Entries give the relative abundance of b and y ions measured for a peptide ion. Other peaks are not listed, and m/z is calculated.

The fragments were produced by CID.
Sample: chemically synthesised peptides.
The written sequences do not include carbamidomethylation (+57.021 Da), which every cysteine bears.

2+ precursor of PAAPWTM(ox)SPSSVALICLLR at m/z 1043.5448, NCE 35
337.187=0.01 (b4)
401.287=0.03 (y3)
523.266=0.04 (b5)
561.318=0.30 (y4)
566.331=0.01 (y10++)
614.858=0.01 (y11++)
624.314=0.04 (b6)
658.374=0.01 (y12++)
674.402=0.16 (y5)
731.891=0.01 (y13++)
771.349=0.05 (b7)
782.415=0.03 (y14++)
787.486=0.14 (y6)
858.381=0.33 (b8)
858.523=0.33 (y7)
875.455=0.04 (y15++)
923.981=1.00 (y16++)
955.434=0.02 (b9)
957.591=0.09 (y8)
959.500=0.26 (y17++)
1044.623=0.01 (y9)
1129.498=0.02 (b11)
1131.655=0.06 (y10)
1228.567=0.81 (b12)
1228.708=0.81 (y11)
1299.604=0.05 (b13)
1315.740=0.49 (y12)
1412.688=0.04 (b14)
1462.776=0.20 (y13)
1525.772=0.08 (b15)
1563.823=0.23 (y14)
1685.803=0.02 (b16)
1749.903=0.03 (y15)
1798.887=0.01 (b17)
1846.955=0.05 (y16)
1911.971=0.02 (b18)
1917.993=0.01 (y17)
1989.030=0.01 (y18)

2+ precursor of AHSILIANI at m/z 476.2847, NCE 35
132.102=0.01 (y1)
205.113=0.01 (b4++)
209.103=0.01 (b2)
246.145=0.29 (y2)
296.135=0.01 (b3)
317.182=0.54 (y3)
318.197=0.09 (b6++)
353.716=0.12 (b7++)
409.219=0.04 (b4)
410.737=0.52 (b8++)
430.266=0.16 (y4)
440.766=0.01 (y8++)
522.303=0.19 (b5)
543.350=0.04 (y5)
635.388=1.00 (b6)
656.434=0.01 (y6)
706.425=0.52 (b7)
743.466=0.01 (y7)
820.468=0.47 (b8)

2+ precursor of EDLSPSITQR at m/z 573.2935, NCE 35
175.119=0.01 (y1)
245.077=0.04 (b2)
303.178=0.02 (y2)
351.201=0.15 (y6++)
358.161=0.04 (b3)
394.717=0.08 (y7++)
404.225=0.25 (y3)
445.193=0.17 (b4)
451.259=0.02 (y8++)
508.772=0.01 (y9++)
517.309=0.03 (y4)
542.246=0.01 (b5)
604.341=0.04 (y5)
629.278=0.01 (b6)
701.394=1.00 (y6)
742.362=0.03 (b7)
788.426=0.19 (y7)
843.409=0.01 (b8)
901.510=0.05 (y8)
971.468=0.01 (b9)
1016.537=0.01 (y9)

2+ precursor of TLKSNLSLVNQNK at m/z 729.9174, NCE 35
215.139=0.01 (b2)
261.156=0.04 (y2)
329.200=0.01 (b6++)
343.234=0.03 (b3)
358.208=0.01 (y6++)
389.214=0.03 (y3)
429.258=0.01 (b8++)
430.266=0.06 (b4)
458.267=0.01 (y8++)
503.257=0.29 (y4)
515.288=0.01 (y9++)
544.309=0.04 (b5)
599.843=0.02 (b11++)
602.326=0.20 (y5)
622.852=1.00 (y11++)
656.865=0.02 (b12++)
657.393=0.21 (b6)
679.394=0.06 (y12++)
715.410=0.14 (y6)
744.425=0.04 (b7)
802.442=0.43 (y7)
857.509=0.09 (b8)
915.526=0.14 (y8)
956.578=0.20 (b9)
1029.569=0.18 (y9)
1070.620=0.05 (b10)
1116.601=0.55 (y10)
1198.679=0.05 (b11)
1244.696=0.08 (y11)
1312.722=0.03 (b12)

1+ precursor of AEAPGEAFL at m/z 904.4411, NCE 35
272.124=0.01 (b3)
279.170=0.01 (y2)
350.207=0.01 (y3)
369.177=0.01 (b4)
426.198=0.02 (b5)
479.250=0.01 (y4)
536.271=0.01 (y5)
555.241=0.06 (b6)
626.278=0.23 (b7)
633.324=1.00 (y6)
704.361=0.33 (y7)
773.346=0.40 (b8)
833.404=0.01 (y8)

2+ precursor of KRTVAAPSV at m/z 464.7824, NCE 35
205.118=0.06 (y2)
243.163=0.01 (b4++)
278.682=0.01 (b5++)
285.203=0.02 (b2)
302.171=0.65 (y3)
314.200=0.01 (b6++)
362.727=0.34 (b7++)
373.208=0.10 (y4)
386.251=0.01 (b3)
406.243=0.36 (b8++)
444.245=0.01 (y5)
485.319=0.05 (b4)
543.314=0.01 (y6)
556.357=0.18 (b5)
627.394=1.00 (b6)
644.361=0.01 (y7)
724.446=0.02 (b7)
800.462=0.03 (y8)
811.478=0.02 (b8)

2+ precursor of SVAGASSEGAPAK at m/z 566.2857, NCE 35
187.108=0.09 (b2)
218.150=0.01 (y2)
258.145=0.07 (b3)
315.166=0.56 (b4)
315.203=0.56 (y3)
386.203=0.21 (b5)
386.240=0.21 (y4)
409.206=0.01 (y9++)
437.717=0.01 (y10++)
443.261=0.15 (y5)
473.235=1.00 (b6)
522.770=0.01 (y12++)
560.267=0.01 (b7)
572.304=0.04 (y6)
659.336=0.26 (y7)
689.310=0.08 (b8)
746.332=0.59 (b9)
746.368=0.59 (y8)
817.369=0.51 (b10)
817.405=0.51 (y9)
874.427=0.32 (y10)
914.421=0.01 (b11)
945.464=0.54 (y11)
985.458=0.06 (b12)